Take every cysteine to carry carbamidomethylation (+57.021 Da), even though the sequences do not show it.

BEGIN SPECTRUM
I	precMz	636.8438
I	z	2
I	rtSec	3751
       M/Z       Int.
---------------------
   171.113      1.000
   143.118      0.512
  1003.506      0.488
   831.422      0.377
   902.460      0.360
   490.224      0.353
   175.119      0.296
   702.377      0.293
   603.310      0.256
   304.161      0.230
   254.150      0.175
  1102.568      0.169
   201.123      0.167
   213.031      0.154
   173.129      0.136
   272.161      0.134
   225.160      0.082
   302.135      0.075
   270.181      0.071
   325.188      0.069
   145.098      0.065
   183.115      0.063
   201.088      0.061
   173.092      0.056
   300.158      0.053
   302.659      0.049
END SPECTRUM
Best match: VAVTAEVLGEER (very strong, 99%)
Mods: none
Elemental formula: C54H93N15O20
Error: +0.7 ppm
Backbone bonds with an ion: 9 of 11
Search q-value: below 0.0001
Observed mass: 1271.673 Da
Fragment annotation: 171.113 [b2], 143.118 [a2], 1003.506 [y9], 831.422 [y7], 902.460 [y8], 490.224 [y4], 175.119 [y1], 702.377 [y6], 603.310 [y5], 304.161 [y2], 254.150 [int(AVT-H2O)], 1102.568 [y10], 201.123 [int(VT)], 173.129 [int(VT-CO)], 272.161 [int(AVT)], 302.135 [int(TAE)], 270.181 [b3], 145.098 [int(TA-CO)], 183.115 [int(VT-H2O)], 201.088 [int(AE)], 173.092 [int(TA)], 300.158 [int(AEV)]

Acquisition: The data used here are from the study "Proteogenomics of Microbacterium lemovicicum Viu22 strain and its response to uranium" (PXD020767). The sample originates from Microbacterium sp. LEw-1055. Shotgun proteomics of the bacterium Microbacterium lemovicicum Viu22 exposed to 10 µM uranyl nitrate versus an untreated control, sampled at 30 min, 4 h and 24 h. Proteins were identified against a database derived from the strain's complete genome. Recorded for this sample: strain: Viu22. The sample was digested using trypsin. Spectra from Q Exactive HF.